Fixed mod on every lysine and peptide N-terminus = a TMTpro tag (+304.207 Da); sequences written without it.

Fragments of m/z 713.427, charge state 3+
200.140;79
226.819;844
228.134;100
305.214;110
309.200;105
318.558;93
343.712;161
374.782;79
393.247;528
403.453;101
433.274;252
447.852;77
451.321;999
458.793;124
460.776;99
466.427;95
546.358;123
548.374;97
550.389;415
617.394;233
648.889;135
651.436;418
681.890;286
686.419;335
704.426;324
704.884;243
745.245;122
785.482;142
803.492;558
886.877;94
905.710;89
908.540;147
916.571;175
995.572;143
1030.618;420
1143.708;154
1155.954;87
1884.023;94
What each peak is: 200.140 = internal-LN-CO | 228.134 = internal-LN | 305.214 = intact tag | 433.274 = b1 | 451.321 = y1 | 546.358 = b2 | 550.389 = y2 | 617.394 = b3 | 651.436 = y3 | 686.419 = b4-H2O | 704.426 = b4 | 785.482 = b5-H2O | 803.492 = b5 | 908.540 = y5 | 916.571 = b6 | 995.572 = y6 | 1030.618 = b7 | 1143.708 = b8
Possible sequences:
1) QIASVLNISEQTVK (very strong, 99%)
PTMs: only the fixed ones | Formula: C82[13C]14H166N20[15N]4O29 | Explained intensity: 59% | Bonds covered: 12 of 13 | Order taken from the database: E10-Q11

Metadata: The digest was prepared with trypsin. Analysis was carried out on Orbitrap Fusion Lumos.